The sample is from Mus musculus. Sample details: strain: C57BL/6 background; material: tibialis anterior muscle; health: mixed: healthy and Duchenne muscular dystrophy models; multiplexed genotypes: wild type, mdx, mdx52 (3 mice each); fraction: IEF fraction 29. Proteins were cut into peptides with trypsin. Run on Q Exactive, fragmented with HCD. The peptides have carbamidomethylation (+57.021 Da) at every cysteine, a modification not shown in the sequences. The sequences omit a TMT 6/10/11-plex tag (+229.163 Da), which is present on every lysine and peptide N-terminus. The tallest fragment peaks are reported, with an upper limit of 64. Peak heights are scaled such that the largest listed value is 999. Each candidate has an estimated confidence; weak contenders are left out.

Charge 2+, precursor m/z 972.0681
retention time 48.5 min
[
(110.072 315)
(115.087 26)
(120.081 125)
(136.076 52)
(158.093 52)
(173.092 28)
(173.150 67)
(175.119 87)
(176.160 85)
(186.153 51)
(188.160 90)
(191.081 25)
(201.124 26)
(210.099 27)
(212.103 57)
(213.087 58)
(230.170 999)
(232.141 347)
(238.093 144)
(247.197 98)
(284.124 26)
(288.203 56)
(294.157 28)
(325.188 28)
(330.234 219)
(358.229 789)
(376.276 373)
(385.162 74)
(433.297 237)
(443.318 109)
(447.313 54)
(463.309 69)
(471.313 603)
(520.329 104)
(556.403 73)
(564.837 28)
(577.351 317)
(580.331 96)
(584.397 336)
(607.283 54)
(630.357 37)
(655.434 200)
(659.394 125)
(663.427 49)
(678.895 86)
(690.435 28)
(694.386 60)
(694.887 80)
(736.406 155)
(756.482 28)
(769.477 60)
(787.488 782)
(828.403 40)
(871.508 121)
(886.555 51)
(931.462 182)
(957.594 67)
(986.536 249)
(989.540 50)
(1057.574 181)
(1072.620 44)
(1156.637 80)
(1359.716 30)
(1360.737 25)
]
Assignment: QLIATDDAVPLGSGK, near certain
PTMs: only the fixed ones
Share of listed intensity explained: 66%
Cleavages seen: 14 of 14
Protein: Bridge-like lipid transfer protein family member 2 (Bltp2, Q5SYL3)
Protein positions: 2061-2075
Species: Mus musculus
Measured neutral mass: 1942.122 Da
Order not shown by the fragments: none
Annotation: 173.092 [internal AT] | 230.170 [whole tag] | 330.234 [a1] | 358.229 [b1] | 376.276 [y1] | 433.297 [y2] | 443.318 [a2] | 471.313 [b2] | 520.329 [y3] | 556.403 [a3] | 577.351 [y4] | 584.397 [b3] | 655.434 [b4] | 690.435 [y5] | 756.482 [b5] | 769.477 [y6-H2O] | 787.488 [y6] | 871.508 [b6] | 886.555 [y7] | 957.594 [y8] | 986.536 [b7] | 1057.574 [b8] | 1072.620 [y9] | 1156.637 [b9]